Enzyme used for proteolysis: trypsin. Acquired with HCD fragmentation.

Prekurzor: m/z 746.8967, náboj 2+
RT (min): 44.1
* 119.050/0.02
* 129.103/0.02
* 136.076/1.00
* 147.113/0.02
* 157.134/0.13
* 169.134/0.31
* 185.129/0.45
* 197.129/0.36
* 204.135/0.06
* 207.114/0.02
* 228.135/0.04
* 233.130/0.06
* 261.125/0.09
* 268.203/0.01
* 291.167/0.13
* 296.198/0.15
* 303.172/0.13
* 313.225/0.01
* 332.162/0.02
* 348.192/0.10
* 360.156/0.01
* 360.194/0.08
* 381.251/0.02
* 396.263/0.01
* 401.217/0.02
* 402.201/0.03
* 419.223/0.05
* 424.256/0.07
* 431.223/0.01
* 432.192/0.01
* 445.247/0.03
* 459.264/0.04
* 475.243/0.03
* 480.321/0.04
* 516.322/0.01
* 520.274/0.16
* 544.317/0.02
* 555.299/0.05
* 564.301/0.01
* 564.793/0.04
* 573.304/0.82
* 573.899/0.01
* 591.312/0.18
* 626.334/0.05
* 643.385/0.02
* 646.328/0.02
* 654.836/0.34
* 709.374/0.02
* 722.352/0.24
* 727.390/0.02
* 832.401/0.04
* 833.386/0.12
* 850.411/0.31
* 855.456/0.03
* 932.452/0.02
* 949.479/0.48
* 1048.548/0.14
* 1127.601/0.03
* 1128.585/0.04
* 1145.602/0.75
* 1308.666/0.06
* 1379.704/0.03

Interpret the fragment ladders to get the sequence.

Converting the precursor at m/z 746.8967 (2+) to neutral mass gives 1491.779 Da.

Reading from the C-terminal end, the y series starts at water plus a proton (19.018):
y1 147.113: +128.095 = K
y2 204.135: +57.022 = G
y3 291.167: +87.032 = S
y4 419.223: +128.056 = Q
y5 520.274: +101.051 = T
y6 591.312: +71.038 = A
y7 722.352: +131.040 = M
y8 850.411: +128.059 = Q
y9 949.479: +99.068 = V
y10 1048.548: +99.069 = V
y11 1145.602: +97.054 = P
y12 1308.666: +163.064 = Y
y13 1379.704: +71.038 = A
From the end of the y ladder to the whole peptide (MH+): 113.08 = L/I

From a start of one proton (1.007), the b ions read from the N-terminal end:
b2 185.129: +184.122 = a gap that could be A + L/I
b3 348.192: +163.063 = Y
b4 445.247: +97.055 = P
b5 544.317: +99.070 = V
b6 643.385: +99.068 = V

It matches IAYPVVQMATQSGK, which is 1491.776 Da by calculation. The steps do not tell L from I, so the letters chosen there are not shown by the ladders.

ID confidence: 99%
Labelled peaks: 147.113 (y1), 204.135 (y2), 291.167 (y3), 419.223 (y4), 520.274 (y5), 591.312 (y6), 722.352 (y7), 850.411 (y8), 949.479 (y9), 475.243 (y9^2+), 1048.548 (y10), 1145.602 (y11), 573.304 (y11^2+), 1308.666 (y12), 654.836 (y12^2+), 1379.704 (y13), 185.129 (b2), 348.192 (b3), 445.247 (b4), 544.317 (b5), 643.385 (b6), 129.103 (y1-H2O), 401.217 (y4-H2O), 402.201 (y4-NH3), 832.401 (y8-H2O), 833.386 (y8-NH3), 932.452 (y9-NH3), 1128.585 (y11-NH3), 564.301 (y11-H2O^2+), 564.793 (y11-NH3^2+), 646.328 (y12-NH3^2+), 157.134 (a2), 516.322 (a5), 169.134 (PV-CO internal), 197.129 (PV internal), 228.135 (VQ internal), 233.130 (YP-CO internal), 261.125 (YP internal), 296.198 (PVV internal), 332.162 (AYP internal), 360.194 (YPV internal), 424.256 (PVVQ internal), 432.192 (QMAT internal), 459.264 (YPVV internal), 555.299 (PVVQM internal), 626.334 (PVVQMA internal), 136.076 (immonium Y)